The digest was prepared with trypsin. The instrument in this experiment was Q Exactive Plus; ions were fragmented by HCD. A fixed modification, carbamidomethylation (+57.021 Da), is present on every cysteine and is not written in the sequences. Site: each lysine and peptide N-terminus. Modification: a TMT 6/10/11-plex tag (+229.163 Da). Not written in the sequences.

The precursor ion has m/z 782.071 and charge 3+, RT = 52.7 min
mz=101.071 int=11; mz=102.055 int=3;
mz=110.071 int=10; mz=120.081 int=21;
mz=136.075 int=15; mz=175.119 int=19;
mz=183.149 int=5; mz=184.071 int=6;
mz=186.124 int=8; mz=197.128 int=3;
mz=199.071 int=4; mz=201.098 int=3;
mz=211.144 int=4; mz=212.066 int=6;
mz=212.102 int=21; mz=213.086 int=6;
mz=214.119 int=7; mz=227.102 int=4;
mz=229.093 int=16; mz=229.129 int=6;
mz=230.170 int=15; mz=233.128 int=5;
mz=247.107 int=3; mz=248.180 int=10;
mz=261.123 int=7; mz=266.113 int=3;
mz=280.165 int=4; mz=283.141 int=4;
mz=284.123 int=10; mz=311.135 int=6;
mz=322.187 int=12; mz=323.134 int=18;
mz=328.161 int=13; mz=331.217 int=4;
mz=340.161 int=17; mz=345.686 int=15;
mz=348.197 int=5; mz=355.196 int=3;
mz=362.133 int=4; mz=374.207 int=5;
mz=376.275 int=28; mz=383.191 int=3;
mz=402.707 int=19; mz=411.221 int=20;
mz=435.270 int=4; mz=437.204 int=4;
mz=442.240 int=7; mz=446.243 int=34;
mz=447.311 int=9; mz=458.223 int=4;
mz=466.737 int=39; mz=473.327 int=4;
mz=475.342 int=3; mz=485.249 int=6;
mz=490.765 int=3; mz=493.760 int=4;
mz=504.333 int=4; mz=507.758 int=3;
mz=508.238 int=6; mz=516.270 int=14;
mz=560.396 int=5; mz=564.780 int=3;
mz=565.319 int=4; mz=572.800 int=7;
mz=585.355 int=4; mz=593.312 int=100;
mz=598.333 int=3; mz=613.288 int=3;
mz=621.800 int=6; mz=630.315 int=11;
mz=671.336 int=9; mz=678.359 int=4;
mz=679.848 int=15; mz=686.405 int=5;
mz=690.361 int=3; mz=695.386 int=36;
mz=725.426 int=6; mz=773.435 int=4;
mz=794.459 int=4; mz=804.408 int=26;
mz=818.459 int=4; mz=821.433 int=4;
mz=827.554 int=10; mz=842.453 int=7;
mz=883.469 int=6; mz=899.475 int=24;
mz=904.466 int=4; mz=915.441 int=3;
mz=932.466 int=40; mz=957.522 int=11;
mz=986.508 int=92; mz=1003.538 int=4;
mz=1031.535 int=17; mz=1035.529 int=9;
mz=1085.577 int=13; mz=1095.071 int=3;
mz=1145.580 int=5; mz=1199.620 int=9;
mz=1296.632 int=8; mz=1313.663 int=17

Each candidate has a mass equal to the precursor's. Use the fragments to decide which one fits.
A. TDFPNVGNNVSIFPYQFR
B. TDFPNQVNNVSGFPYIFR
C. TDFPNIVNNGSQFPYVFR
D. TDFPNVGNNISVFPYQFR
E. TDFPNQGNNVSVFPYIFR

Candidate B.

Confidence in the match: very strong
Annotation:
m/z 175.119: y1+
m/z 322.187: y2+
m/z 435.270: y3+
m/z 598.333: y4+
m/z 695.386: y5+
m/z 348.197: y5++
m/z 842.453: y6+
m/z 899.475: y7+
m/z 986.508: y8+
m/z 493.760: y8++
m/z 1085.577: y9+
m/z 1199.620: y10+
m/z 1313.663: y11+
m/z 331.217: b1+
m/z 446.243: b2+
m/z 593.312: b3+
m/z 690.361: b4+
m/z 804.408: b5+
m/z 932.466: b6+
m/z 1031.535: b7+
m/z 1145.580: b8+
m/z 678.359: y5-NH3+
m/z 485.249: y8-NH3++
m/z 1296.632: y11-NH3+
m/z 915.441: b6-NH3+
m/z 565.319: a3+
m/z 904.466: a6+
m/z 1003.538: a7+
m/z 186.124: int(VN-CO)
m/z 201.098: int(NN-CO)
m/z 212.102: int(PN)
m/z 214.119: int(VN)
m/z 229.093: int(NN)
m/z 233.128: int(PY-CO)
m/z 261.123: int(PY)
m/z 328.161: int(VNN)
m/z 340.161: int(PNQ)
m/z 374.207: int(PYI)
m/z 101.071: immonium Q
m/z 120.081: immonium F
m/z 136.075: immonium Y
m/z 230.170: intact tag